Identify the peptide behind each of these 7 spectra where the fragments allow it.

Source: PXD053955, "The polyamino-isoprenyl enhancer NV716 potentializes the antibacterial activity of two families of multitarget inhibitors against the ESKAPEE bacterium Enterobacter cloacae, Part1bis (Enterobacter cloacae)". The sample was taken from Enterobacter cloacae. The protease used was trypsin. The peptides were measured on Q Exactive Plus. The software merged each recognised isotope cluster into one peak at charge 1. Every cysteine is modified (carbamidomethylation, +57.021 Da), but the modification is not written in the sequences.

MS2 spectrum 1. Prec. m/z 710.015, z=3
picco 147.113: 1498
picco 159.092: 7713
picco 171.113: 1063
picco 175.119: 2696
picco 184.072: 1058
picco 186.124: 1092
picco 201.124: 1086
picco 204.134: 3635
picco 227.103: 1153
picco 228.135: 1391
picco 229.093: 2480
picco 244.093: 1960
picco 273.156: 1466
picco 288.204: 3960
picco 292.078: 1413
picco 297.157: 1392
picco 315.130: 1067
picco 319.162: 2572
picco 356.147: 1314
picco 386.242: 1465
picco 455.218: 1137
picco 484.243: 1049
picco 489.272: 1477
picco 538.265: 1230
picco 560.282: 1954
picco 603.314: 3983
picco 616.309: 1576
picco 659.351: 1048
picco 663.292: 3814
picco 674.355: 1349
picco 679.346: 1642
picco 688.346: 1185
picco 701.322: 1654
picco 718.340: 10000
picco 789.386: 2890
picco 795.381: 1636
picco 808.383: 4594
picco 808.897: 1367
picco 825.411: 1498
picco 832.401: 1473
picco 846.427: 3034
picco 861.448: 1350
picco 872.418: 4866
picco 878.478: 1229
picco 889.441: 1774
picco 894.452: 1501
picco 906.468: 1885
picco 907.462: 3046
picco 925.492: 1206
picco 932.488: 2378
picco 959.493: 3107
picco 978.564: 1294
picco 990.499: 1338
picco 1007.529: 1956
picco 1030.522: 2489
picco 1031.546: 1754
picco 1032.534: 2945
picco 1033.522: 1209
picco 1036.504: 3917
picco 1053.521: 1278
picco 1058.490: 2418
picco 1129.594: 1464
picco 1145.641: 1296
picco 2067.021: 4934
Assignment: QGGVKPEEVEWK(carb)DNGLDGK, 90%
Molecular formula: C91H142N26O33
Bonds covered: 9 of 18
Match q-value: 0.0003
Observed mass: 2127.023 Da
Ion assignments: 147.11 -> y1; 204.13 -> y2; 319.16 -> y3; 489.27 -> y5; 603.31 -> y6; 718.34 -> y7; 889.44 -> y8; 538.27 -> y9^2+; 825.41 -> b8; 1053.52 -> b10; 186.12 -> y2-18; 701.32 -> y7-17; 872.42 -> y8-17; 1058.49 -> y9-17; 679.35 -> b7-17; 808.38 -> b8-17; 906.47 -> b9-18; 907.46 -> b9-17; 1036.50 -> b10-17; 171.11 -> int GL; 227.10 -> int PE; 356.15 -> int PEE; 455.22 -> int PEEV; 484.24 -> int KPEE; 159.09 -> W immonium

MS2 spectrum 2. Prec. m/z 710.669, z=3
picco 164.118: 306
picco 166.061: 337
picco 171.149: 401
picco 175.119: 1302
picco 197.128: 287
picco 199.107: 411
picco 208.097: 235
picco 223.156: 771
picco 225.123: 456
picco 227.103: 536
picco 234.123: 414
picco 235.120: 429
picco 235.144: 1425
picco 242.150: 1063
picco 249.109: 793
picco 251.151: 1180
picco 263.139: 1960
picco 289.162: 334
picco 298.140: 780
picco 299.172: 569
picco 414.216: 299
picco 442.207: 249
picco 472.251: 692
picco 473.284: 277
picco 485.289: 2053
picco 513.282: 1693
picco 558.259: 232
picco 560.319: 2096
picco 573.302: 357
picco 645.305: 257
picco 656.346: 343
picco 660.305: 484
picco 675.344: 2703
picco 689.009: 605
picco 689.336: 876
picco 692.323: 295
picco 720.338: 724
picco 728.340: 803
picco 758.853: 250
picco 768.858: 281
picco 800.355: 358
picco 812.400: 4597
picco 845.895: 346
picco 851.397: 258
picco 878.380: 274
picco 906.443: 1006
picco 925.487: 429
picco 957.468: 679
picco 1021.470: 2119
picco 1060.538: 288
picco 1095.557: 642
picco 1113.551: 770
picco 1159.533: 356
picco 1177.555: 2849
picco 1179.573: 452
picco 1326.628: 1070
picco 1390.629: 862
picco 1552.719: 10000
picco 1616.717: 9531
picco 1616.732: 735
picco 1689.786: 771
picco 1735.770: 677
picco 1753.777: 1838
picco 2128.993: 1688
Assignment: VYLHPEACSM(ox)IHDSALNR as its M+1 isotope, 99%
Molecular formula: C90H141N27O29S2
Bonds covered: 11 of 17
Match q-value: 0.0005
Observed mass: 2128.985 Da (M+1 peak)
Ion assignments: 175.12 -> y1; 289.16 -> y2; 473.28 -> y4; 560.32 -> y5; 675.34 -> y6; 812.40 -> y7; 925.49 -> y8; 1390.63 -> y12; 1616.72 -> y14; 1753.78 -> y15; 263.14 -> b2; 513.28 -> b4; 1095.56 -> y10-64; 1326.63 -> y12-64; 1552.72 -> y14-64; 800.36 -> y14-17^2+; 1689.79 -> y15-64; 1735.77 -> y15-18; 235.14 -> a2; 485.29 -> a4; 2128.99 -> prec; 199.11 -> int PE-28; 223.16 -> int LH-28; 227.10 -> int PE; 235.12 -> int HP; 251.15 -> int LH; 298.14 -> int PEA; 299.17 -> int ALN; 414.22 -> int YLH

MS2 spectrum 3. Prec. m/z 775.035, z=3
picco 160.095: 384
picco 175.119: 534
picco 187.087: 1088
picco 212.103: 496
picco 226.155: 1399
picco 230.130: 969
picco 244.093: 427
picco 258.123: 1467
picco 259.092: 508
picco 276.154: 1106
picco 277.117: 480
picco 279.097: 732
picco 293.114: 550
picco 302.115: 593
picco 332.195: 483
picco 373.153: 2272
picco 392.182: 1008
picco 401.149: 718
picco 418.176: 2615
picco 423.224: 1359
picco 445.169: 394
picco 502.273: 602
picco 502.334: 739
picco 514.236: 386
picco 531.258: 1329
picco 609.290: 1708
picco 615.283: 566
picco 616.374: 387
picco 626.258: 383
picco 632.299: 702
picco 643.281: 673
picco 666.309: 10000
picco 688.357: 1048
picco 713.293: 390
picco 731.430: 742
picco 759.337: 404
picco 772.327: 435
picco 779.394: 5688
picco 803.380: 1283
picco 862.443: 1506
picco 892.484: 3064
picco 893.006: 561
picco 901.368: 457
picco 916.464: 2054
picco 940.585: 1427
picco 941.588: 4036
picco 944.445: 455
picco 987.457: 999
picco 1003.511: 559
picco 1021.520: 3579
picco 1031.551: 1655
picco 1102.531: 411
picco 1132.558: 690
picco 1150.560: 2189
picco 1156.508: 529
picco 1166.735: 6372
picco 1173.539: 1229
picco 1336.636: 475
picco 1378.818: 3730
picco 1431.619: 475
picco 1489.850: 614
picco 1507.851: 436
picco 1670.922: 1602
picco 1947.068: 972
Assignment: MDK(carb)ITSGPNWEEILGGEFEK, 75% or (carb)-MDKITSGPNWEEILGGEFEK, 10%
The peaks do not settle the modification site.
Observed mass: 2322.083 Da
Ion assignments, taking the likeliest candidate: 276.15 -> y2; 423.22 -> y3; 609.29 -> y5; 666.31 -> y6; 779.39 -> y7; 892.48 -> y8; 1021.52 -> y9; 1150.56 -> y10; 1336.64 -> y11; 418.18 -> b3; 531.26 -> b4; 632.30 -> b5; 987.46 -> b9; 1173.54 -> b10; 1431.62 -> b12; 1003.51 -> y9-18; 1132.56 -> y10-18; 401.15 -> b3-17; 514.24 -> b4-17; 615.28 -> b5-17; 759.34 -> b7-17; 1156.51 -> b10-17; 643.28 -> b11-17^2+; 212.10 -> int PN; 244.09 -> int GGE; 259.09 -> int EE; 277.12 -> int EF; 445.17 -> int WEE

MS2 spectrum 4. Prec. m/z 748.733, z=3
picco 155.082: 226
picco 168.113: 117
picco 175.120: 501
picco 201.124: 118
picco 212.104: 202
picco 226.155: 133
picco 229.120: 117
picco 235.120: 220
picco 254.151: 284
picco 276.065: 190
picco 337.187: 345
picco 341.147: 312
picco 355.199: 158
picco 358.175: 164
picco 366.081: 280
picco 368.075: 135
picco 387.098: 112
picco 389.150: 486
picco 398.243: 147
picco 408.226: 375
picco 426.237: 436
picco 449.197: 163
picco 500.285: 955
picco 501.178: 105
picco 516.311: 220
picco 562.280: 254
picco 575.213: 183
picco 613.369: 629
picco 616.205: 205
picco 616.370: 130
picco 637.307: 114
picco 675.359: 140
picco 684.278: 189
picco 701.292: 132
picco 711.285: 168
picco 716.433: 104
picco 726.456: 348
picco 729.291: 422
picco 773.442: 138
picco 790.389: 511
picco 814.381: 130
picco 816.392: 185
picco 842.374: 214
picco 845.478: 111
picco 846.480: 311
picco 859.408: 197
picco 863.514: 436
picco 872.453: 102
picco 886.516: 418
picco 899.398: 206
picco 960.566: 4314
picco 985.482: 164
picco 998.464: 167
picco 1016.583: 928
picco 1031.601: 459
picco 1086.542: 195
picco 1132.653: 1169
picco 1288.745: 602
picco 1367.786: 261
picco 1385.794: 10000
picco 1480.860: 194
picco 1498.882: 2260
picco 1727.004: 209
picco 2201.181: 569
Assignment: (carb)-KGECDLIPGVTAPHIIPVER, 70% or K(carb)GECDLIPGVTAPHIIPVER, 20%
The peaks do not settle the modification site.
Observed mass: 2243.177 Da
Ion assignments, taking the likeliest candidate: 175.12 -> y1; 500.29 -> y4; 613.37 -> y5; 726.46 -> y6; 863.51 -> y7; 960.57 -> y8; 1031.60 -> y9; 516.31 -> y9^2+; 1132.65 -> y10; 616.37 -> y11^2+; 1288.75 -> y12; 1385.79 -> y13; 1498.88 -> y14; 1727.00 -> y16; 358.18 -> b3; 859.41 -> b7; 846.48 -> y7-17; 1367.79 -> y13-18; 1480.86 -> y14-18; 212.10 -> b2-17; 341.15 -> b3-17; 501.18 -> b4-17; 616.21 -> b5-17; 729.29 -> b6-17; 842.37 -> b7-17; 155.08 -> int PG; 201.12 -> int VT; 229.12 -> int DL; 235.12 -> int PH; 254.15 -> int PGV; 276.07 -> int CD; 355.20 -> int PGVT; 389.15 -> int CDL; 426.24 -> int PGVTA

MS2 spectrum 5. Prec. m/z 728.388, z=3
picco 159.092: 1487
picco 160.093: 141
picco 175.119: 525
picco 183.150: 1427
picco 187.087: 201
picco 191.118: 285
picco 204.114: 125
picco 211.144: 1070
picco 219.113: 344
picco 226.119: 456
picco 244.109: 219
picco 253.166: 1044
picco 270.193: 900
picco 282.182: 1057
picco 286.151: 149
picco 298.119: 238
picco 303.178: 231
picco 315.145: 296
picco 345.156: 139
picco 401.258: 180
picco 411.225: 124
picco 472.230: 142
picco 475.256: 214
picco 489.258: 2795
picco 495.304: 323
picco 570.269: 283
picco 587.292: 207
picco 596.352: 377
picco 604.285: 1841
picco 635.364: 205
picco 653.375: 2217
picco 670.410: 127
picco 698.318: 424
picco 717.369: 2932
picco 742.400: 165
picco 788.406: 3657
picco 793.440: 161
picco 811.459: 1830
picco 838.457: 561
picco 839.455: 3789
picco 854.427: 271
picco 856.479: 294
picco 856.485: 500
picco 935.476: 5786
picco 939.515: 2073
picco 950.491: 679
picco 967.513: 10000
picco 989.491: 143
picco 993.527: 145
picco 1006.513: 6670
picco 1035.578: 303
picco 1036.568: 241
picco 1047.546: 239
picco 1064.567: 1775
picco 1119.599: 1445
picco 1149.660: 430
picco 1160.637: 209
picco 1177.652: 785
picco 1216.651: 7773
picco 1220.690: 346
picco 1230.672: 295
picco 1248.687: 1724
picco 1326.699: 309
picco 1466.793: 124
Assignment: LRPQTGWQPLAFALDWQR, 99%
Molecular formula: C102H151N29O25
Bonds covered: 15 of 17
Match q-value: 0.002
Observed mass: 2182.142 Da
Ion assignments: 175.12 -> y1; 303.18 -> y2; 489.26 -> y3; 604.29 -> y4; 717.37 -> y5; 788.41 -> y6; 935.48 -> y7; 1006.51 -> y8; 1119.60 -> y9; 1216.65 -> y10; 270.19 -> b2; 495.30 -> b4; 596.35 -> b5; 653.38 -> b6; 839.46 -> b7; 967.51 -> b8; 1064.57 -> b9; 1177.65 -> b10; 1248.69 -> b11; 1466.79 -> b13; 286.15 -> y2-17; 472.23 -> y3-17; 989.49 -> y8-17; 1326.70 -> y11-18; 253.17 -> b2-17; 635.36 -> b6-18; 411.23 -> b7-18^2+; 950.49 -> b8-17; 475.26 -> b8-18^2+; 1047.55 -> b9-17; 1230.67 -> b11-18; 811.46 -> a7; 939.52 -> a8; 1036.57 -> a9; 1149.66 -> a10; 1220.69 -> a11; 183.15 -> int PL-28; 191.12 -> int AF-28; 211.14 -> int PL; 219.11 -> int AF; 226.12 -> int PQ; 244.11 -> int GW; 282.18 -> int PLA; 315.15 -> int WQ; 345.16 -> int TGW; 570.27 -> int PQTGW; 159.09 -> W immonium; 160.09 -> W immonium isotope

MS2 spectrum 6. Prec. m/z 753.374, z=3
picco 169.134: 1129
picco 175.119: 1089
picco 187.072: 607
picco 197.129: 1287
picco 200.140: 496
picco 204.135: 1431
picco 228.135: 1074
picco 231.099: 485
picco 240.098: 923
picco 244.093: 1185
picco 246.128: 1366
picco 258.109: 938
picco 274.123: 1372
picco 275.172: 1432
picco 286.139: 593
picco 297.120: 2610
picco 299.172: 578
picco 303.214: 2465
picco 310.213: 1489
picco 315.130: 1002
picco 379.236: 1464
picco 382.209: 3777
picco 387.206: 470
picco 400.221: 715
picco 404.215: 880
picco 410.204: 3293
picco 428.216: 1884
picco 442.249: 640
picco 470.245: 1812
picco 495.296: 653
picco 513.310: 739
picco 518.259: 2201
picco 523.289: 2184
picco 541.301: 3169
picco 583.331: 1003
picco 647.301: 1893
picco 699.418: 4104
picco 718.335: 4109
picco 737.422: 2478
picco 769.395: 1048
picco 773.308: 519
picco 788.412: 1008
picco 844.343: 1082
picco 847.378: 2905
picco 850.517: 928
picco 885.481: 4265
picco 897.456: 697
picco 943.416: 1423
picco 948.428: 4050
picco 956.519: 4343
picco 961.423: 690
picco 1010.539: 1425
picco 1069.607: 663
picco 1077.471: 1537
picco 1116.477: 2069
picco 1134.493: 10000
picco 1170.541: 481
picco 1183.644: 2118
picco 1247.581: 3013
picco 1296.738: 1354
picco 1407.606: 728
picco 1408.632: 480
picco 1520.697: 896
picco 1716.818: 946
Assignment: EQGLIPVLCIGETEAENEAGK as its M+1 isotope, 99%
Molecular formula: C95H157N25O36S
Bonds covered: 17 of 20
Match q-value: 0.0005
Observed mass: 2257.100 Da (M+1 peak)
Ion assignments: 204.14 -> y2; 275.17 -> y3; 404.22 -> y4; 518.26 -> y5; 647.30 -> y6; 718.34 -> y7; 847.38 -> y8; 948.43 -> y9; 1077.47 -> y10; 1134.49 -> y11; 1247.58 -> y12; 1407.61 -> y13; 1520.70 -> y14; 1716.82 -> y16; 258.11 -> b2; 315.13 -> b3; 428.22 -> b4; 541.30 -> b5; 737.42 -> b7; 1010.54 -> b9; 1116.48 -> y11-18; 240.10 -> b2-18; 297.12 -> b3-18; 410.20 -> b4-18; 523.29 -> b5-18; 400.22 -> a4; 169.13 -> int PV-28; 187.07 -> int GE; 197.13 -> int PV; 231.10 -> int ET; 244.09 -> int EN; 246.13 -> int LC-28; 274.12 -> int LC; 299.17 -> int QGL; 310.21 -> int IPV; 387.21 -> int LCI; 470.25 -> int PVLC; 583.33 -> int PVLCI

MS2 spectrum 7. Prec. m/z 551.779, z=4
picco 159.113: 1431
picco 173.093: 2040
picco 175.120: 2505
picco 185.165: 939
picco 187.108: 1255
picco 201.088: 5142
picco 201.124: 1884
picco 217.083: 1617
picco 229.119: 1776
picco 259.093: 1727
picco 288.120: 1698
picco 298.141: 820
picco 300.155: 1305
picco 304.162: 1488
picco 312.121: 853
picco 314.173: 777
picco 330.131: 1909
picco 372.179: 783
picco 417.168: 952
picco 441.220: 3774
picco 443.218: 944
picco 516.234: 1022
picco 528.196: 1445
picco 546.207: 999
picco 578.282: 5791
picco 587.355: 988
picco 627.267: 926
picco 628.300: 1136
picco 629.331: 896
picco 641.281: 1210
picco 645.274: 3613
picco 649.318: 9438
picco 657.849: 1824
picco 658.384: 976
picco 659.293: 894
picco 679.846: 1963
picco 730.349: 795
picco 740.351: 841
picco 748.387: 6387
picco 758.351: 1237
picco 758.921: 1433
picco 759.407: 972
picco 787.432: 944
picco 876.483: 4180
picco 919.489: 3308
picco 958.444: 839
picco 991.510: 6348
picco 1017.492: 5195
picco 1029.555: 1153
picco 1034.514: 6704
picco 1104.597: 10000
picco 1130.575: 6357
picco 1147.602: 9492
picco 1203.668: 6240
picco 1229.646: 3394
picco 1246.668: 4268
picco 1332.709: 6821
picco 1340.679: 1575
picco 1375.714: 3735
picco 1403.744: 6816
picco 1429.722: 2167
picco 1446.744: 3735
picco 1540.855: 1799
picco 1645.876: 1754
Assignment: VSEAEELAEVLDK(carb)VAHHER, 75%
Observed mass: 2203.087 Da
Ion assignments: 175.12 -> y1; 304.16 -> y2; 441.22 -> y3; 578.28 -> y4; 649.32 -> y5; 748.39 -> y6; 919.49 -> y7; 1034.51 -> y8; 1147.60 -> y9; 1246.67 -> y10; 1375.71 -> y11; 1446.74 -> y12; 187.11 -> b2; 516.23 -> b5; 645.27 -> b6; 758.35 -> b7; 958.44 -> b9; 1017.49 -> y8-17; 1130.58 -> y9-17; 1229.65 -> y10-17; 679.85 -> y11-17^2+; 1429.72 -> y12-17; 298.14 -> b3-18; 627.27 -> b6-18; 740.35 -> b7-18; 159.11 -> a2; 173.09 -> int EA-28; 201.09 -> int EA; 201.12 -> int EV-28; 217.08 -> int SE; 229.12 -> int EV; 259.09 -> int EE; 288.12 -> int SEA; 300.16 -> int AEV; 312.12 -> int EAE-18; 314.17 -> int ELA; 330.13 -> int EAE; 372.18 -> int EEL; 443.22 -> int AEEL